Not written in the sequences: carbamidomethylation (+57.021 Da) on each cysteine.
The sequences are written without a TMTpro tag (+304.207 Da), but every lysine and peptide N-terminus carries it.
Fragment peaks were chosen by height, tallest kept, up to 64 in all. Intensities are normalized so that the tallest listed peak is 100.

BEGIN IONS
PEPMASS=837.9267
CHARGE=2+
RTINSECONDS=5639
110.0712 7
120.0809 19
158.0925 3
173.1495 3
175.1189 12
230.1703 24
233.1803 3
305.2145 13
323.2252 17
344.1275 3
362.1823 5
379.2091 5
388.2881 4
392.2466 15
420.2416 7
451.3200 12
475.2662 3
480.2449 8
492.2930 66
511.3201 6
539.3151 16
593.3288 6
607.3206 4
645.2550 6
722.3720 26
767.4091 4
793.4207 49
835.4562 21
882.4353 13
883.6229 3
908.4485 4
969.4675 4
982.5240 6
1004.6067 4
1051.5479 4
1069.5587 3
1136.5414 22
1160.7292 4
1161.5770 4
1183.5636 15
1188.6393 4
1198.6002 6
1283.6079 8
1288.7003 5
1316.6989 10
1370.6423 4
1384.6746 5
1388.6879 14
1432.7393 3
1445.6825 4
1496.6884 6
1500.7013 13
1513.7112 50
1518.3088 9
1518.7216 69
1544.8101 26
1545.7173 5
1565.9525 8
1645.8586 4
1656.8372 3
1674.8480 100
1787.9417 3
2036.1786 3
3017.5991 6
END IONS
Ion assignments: 1674.8480 [p]; 492.2930 [y4]; 793.4207 [y7]; 1136.5414 [y10]; 120.0809 [imm. F]; 539.3151 [b2]; 392.2466 [b1]; 1183.5636 [b8]; 882.4353 [b5]; 305.2145 [cleaved tag]; 175.1189 [y1]; 1283.6079 [y11]; 645.2550 [internal PMDSVD]; 511.3201 [a2]; 362.1823 [y3-NH3]; 379.2091 [y3]; 969.4675 [b6]; 908.4485 [y8]; 607.3206 [y5]; 767.4091 [b4]; 158.0925 [y1-NH3]; 344.1275 [internal PMD]; 475.2662 [y4-NH3]
Peptide call: SFPMDSVDIGFR
How sure: high
PTMs: only the fixed ones
Formula: C69[13C]7H116N16[15N]2O22S
Calculated mass: 1673.8408 Da
Matched intensity: 48%
From protein: Auxilin (Dnajc6, A0A8I6AMT9)
Protein's organism: Rattus norvegicus
Measured neutral mass: 1673.839 Da
Peptide ends: one end was not made by the enzyme
Residues the ladder does not order: P3-M4, G10-F11

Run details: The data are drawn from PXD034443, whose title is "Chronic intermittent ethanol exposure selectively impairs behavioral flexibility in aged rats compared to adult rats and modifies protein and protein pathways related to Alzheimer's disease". Sample source (organism): Rattus norvegicus. Recorded for this sample: material: hippocampus; time: young adult (8 weeks old at start); tmt mix: ethanol gavage and water gavage rats; fraction: 4. Digestion: trypsin. Recorded on Q Exactive HF.